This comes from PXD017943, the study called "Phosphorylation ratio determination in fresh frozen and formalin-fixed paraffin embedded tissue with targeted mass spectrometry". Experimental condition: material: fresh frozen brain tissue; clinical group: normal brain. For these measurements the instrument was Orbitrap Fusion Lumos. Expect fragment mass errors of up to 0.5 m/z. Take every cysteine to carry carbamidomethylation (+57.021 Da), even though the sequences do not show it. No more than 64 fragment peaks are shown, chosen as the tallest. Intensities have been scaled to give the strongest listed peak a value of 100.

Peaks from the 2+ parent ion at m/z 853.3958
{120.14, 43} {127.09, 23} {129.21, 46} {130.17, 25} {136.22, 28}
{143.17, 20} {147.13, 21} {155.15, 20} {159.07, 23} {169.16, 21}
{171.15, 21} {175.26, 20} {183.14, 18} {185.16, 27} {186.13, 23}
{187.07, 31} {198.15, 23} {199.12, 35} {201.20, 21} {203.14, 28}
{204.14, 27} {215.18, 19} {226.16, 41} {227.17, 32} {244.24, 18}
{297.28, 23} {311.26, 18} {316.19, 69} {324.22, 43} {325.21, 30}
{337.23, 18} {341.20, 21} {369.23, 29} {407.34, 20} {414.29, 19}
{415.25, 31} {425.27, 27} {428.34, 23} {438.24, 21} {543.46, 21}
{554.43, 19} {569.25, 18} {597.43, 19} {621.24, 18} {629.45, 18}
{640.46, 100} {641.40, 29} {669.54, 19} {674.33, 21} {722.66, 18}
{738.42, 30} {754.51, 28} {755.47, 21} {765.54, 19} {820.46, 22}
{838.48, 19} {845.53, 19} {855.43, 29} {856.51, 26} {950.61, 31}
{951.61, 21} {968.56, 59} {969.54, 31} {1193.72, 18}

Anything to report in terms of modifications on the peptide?
Yes. Mods: phosphorylation on S14.

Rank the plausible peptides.
WHTLTSELPGAVLS[Phospho]D (prob. 99%)

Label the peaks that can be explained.
y3 +LS[Phospho]D = 414.29, y7 = 738.42, b2 +WH = 324.22, b3 +T = 425.27, b7 = 855.43, b8 +L = 968.56, b11 +PGA = 1193.72, y2-98 = 203.14, y3-98 = 316.19, y4-98 = 415.25, y7-98 = 640.46, b3-18 = 407.34, b8-18 = 950.61, b8-18 isotope = 951.61

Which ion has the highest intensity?
m/z 640.46 is y7-98: the last 7 residues (PGAVLSD), charge 1+ after loss of phosphoric acid.

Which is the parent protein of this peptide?
Double C2-like domain-containing protein beta (DOC2B, Q14184), residues 398 to 412.

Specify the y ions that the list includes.
y3 and y7.